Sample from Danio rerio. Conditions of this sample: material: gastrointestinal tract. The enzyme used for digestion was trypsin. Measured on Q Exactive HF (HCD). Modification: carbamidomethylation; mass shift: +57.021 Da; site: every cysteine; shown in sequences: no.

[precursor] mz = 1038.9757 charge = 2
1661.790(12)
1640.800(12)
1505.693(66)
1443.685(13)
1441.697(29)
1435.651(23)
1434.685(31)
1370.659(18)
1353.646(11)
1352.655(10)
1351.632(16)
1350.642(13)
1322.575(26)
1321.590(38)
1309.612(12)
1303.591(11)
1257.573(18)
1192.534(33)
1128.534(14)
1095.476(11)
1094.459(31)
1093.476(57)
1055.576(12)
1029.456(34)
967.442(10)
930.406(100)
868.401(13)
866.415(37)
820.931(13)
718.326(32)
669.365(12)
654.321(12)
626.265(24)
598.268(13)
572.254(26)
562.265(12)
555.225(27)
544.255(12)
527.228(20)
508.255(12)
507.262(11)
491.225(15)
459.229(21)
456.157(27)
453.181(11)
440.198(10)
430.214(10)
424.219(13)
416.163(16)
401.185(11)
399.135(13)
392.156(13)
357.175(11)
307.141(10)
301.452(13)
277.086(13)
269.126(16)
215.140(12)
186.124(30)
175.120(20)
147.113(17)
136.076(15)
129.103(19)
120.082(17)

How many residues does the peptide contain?
18 amino acid residues.

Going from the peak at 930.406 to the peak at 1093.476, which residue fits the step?
The interval measures 163.070 and matches tyrosine (Y), residue mass 163.063.

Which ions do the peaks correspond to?
147.113 is y1 +K; 424.219 is y3 +NY; 718.326 is y5 +FM[Oxidation]; 930.406 is y7 +PD; 1093.476 is y8 +Y; 1192.534 is y9 +V; 1321.590 is y10 +E; 1434.685 is y11 +L; 1505.693 is y12 +A; 1661.790 is y14 +GV; 269.126 is b3 +NGP; 416.163 is b4 +M[Oxidation]; 572.254 is b6 +GV; 129.103 is y1-H2O; 507.262 is y4-CH4SO; 1128.534 is y9-CH4SO; 1303.591 is y10-H2O; 1441.697 is y12-CH4SO; 399.135 is b4-NH3; 456.157 is b5-NH3; 508.255 is b6-CH4SO; 555.225 is b6-NH3; 626.265 is b7-NH3; 868.401 is b9-NH3; 967.442 is b10-NH3; 544.255 is a6; 401.185 is int PM[Oxidation]GV; 120.082 is imm F; 136.076 is imm Y

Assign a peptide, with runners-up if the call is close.
NGPM[Oxidation]GVALEVYPDFM[Oxidation]NYK (confidence 99%)